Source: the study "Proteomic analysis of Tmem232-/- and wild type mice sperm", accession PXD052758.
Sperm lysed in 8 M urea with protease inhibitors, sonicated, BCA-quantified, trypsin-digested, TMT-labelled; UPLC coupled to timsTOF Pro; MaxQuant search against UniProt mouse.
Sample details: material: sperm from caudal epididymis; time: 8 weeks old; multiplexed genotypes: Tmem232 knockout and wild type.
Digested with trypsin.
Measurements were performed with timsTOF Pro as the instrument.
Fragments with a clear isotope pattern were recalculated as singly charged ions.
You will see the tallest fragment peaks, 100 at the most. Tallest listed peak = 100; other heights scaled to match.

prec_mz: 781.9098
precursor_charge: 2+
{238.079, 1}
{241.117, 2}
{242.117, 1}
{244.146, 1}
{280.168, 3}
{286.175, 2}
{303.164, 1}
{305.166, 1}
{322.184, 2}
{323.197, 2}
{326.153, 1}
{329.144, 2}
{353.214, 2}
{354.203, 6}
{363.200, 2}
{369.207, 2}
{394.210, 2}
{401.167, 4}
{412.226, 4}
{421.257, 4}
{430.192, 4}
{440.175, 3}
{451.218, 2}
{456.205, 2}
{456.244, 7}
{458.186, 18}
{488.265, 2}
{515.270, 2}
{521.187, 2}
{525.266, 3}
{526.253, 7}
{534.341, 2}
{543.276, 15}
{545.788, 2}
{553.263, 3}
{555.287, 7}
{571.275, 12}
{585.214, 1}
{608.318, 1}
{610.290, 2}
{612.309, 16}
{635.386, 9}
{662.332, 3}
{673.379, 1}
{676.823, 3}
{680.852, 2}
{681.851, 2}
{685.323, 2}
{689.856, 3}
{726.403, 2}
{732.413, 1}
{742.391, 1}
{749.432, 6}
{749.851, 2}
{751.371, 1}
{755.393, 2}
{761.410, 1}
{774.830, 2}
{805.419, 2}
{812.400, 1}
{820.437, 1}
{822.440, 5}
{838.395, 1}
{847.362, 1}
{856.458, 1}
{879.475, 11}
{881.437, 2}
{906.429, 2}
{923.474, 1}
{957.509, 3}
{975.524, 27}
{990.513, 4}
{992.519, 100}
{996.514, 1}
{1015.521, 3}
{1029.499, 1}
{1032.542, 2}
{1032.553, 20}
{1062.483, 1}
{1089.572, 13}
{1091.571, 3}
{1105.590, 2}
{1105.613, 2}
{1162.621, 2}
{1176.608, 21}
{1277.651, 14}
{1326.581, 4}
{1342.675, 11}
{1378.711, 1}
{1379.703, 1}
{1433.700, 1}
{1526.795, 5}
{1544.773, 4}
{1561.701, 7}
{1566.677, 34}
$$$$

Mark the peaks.
322.184 = y(2) +FR | 421.257 = y(3) +V | 534.341 = y(4) +L | 635.386 = y(5) +T | 749.432 = y(6) +N | 975.524 = y(8) +PE | 488.265 = y(8)^2+ | 1032.542 = y(9) +G | 1089.572 = y(10) +G | 1176.608 = y(11) +S | 1277.651 = y(12) +T | 1378.711 = y(13) +T | 689.856 = y(13)^2+ | 286.175 = b(3) +ALT | 1029.499 = b(11) | 305.166 = y(2)-NH3 | 732.413 = y(6)-NH3 | 957.509 = y(8)-H2O | 1015.521 = y(9)-NH3 | 680.852 = y(13)-H2O^2+ | 369.207 = b(4)-H2O | 456.244 = b(5)-H2O | 1379.703 = y(13) iso1

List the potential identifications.
1) ALTTSGGPENTLVFR | 99%